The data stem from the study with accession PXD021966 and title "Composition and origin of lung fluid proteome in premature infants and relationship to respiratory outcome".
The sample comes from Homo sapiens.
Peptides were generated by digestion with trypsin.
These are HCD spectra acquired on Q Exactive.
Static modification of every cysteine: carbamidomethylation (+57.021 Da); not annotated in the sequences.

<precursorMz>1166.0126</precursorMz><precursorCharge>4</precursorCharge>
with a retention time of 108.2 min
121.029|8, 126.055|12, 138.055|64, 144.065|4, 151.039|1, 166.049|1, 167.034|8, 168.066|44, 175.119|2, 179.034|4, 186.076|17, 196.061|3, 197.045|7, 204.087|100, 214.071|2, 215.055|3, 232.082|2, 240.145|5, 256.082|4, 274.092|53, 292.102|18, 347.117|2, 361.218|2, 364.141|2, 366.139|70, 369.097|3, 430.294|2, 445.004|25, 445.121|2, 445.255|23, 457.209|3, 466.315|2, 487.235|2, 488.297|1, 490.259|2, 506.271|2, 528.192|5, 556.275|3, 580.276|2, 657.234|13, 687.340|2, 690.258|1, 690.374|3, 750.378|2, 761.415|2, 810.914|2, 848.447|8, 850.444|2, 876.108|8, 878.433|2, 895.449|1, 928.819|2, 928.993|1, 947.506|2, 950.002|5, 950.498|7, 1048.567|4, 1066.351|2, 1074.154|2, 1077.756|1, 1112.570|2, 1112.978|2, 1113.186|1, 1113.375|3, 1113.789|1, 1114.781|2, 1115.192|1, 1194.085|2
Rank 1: no confident match